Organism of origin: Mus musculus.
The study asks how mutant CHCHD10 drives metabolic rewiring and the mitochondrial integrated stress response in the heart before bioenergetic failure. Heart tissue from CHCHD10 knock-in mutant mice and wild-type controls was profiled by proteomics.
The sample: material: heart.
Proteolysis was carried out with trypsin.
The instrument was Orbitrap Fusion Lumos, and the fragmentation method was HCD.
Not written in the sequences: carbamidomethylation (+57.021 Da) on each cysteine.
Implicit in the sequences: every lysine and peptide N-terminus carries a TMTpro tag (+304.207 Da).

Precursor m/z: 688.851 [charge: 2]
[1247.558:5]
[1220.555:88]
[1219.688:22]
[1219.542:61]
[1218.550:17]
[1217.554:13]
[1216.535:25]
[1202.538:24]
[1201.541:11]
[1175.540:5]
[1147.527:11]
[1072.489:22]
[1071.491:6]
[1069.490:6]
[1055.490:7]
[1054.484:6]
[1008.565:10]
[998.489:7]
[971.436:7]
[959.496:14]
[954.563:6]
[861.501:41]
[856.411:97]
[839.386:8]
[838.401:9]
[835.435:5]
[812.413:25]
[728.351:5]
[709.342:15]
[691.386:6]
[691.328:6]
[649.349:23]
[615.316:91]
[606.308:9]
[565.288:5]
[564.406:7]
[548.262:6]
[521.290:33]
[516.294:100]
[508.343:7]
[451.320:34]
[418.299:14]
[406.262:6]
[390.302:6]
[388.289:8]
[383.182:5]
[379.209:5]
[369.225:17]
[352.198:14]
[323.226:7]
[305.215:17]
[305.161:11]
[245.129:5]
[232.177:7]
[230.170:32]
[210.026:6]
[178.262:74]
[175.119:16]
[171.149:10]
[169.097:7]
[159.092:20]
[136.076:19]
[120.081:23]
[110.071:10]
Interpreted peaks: 120.08 [Imm-F], 136.08 [Imm-Y], 159.09 [Imm-W], 305.16 [y(2)-NH3], 305.22 [cleaved tag], 379.21 [y(3)], 406.26 [b(1)], 521.29 [b(2)], 548.26 [y(4)-NH3], 565.29 [y(4)], 606.31 [b(7)²⁺], 649.35 [b(3)], 728.35 [y(5)], 812.41 [b(4)], 839.39 [y(6)-NH3], 856.41 [y(6)], 971.44 [y(7)], 998.49 [b(5)]
Assignment: TDQYWGRF [0.99]
Mods: only the fixed ones; Molecular formula: C58[13C]7H90N14[15N]2O17; Theoretical neutral mass: 1375.6845 Da; Cleavages seen: 6 of 7; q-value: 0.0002; Precursor neutral mass: 1375.687 Da; Residues whose order the peaks leave open: G6-R7